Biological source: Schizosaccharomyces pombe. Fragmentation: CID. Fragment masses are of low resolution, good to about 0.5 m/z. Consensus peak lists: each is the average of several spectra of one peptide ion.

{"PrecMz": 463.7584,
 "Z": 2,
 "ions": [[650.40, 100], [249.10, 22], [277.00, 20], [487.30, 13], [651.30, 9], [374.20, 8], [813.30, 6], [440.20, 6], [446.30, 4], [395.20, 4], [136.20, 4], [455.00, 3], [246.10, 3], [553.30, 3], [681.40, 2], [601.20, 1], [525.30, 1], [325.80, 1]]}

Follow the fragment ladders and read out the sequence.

A precursor at m/z 463.7584 with charge 2+ means a neutral mass of 925.502 Da.

y series, C-terminal end first, starting from the mass of water plus a proton (19.018):
y2 246.10: +227.08 = maybe A + R, or K/Q + V, or L/I + N; order not shown
y3 374.20: +128.10 = K/Q
y4 487.30: +113.10 = L/I
y5 650.40: +163.10 = Y
y6 813.30: +162.90 = Y
Remainder from the last y ion to MH+: 113.21 = L/I

The b series is read from the N-terminus and starts from a proton (1.007):
b2 277.00: +275.99 = maybe E + F, or E + M(+15.99), or L/I + Y; order not shown
b3 440.20: +163.20 = Y
b4 553.30: +113.10 = L/I
b5 681.40: +128.10 = K/Q
Mass difference, last b ion to MH+ minus H2O: 227.10 = maybe A + R, or K/Q + V, or L/I + N; order not shown

Sequence with mass gaps: LYYL(K/Q)[gap 227.08]. L stands for leucine or isoleucine, which have the same mass.

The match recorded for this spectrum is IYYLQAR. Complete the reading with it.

227.08 = AR (calculated 227.138)
Peptide mass: 925.502 Da (calculated).

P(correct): 0.99
Annotation: imm Y at 136.20, y2 at 246.10, a2 at 249.10, b2 at 277.00, y3 at 374.20, b3 at 440.20, y4 at 487.30, b4 at 553.30, y5 at 650.40, y5 isotope at 651.30, b5 at 681.40, y6 at 813.30